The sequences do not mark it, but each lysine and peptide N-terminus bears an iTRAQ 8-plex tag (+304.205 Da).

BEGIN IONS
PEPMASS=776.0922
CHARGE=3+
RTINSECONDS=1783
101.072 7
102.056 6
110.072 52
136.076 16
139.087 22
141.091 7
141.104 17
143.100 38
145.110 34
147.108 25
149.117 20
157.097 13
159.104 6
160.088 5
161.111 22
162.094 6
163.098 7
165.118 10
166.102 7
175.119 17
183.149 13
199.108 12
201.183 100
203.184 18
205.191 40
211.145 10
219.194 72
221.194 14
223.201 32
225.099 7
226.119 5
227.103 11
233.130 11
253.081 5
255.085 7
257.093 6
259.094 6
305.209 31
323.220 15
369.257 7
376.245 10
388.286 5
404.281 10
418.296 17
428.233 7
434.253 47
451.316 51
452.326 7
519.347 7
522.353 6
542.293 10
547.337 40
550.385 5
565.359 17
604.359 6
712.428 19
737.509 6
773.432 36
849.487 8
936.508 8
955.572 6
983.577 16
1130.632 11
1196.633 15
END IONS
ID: ELPEPLFPYSHFNK
Probability correct: 0.99
Not ruled out: none found
PTMs: only the fixed ones; Chemical formula: C97[13C]14H164N24[15N]2O28; Precursor mass error: -3.1 ppm; Intensity explained: 34%; Bond coverage: 10 of 13; Species: Acanthochromis polyacanthus; Observed mass: 2325.255 Da
Explained peaks: 102.06 = imm. E | 110.07 = imm. H | 136.08 = imm. Y | 305.21 = whole tag | 434.25 = b1 | 451.32 = y1 | 519.35 = a2 | 547.34 = b2 | 565.36 = y2 | 712.43 = y3 | 773.43 = b4 | 849.49 = y4 | 936.51 = y5 | 955.57 = a6 | 983.58 = b6 | 1130.63 = b7 | 1196.63 = y7

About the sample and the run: The material is from Acanthochromis polyacanthus. Sample details: material: whole brain; time: juvenile, 5 weeks old; extract: protein, tryptic peptides, SCX fractionated; mixed channels: control and elevated CO2 (short-term, long-term, inter-generational) for sensitive and tolerant parental phenotypes. enzyme=trypsin. Acquired on Q Exactive HF.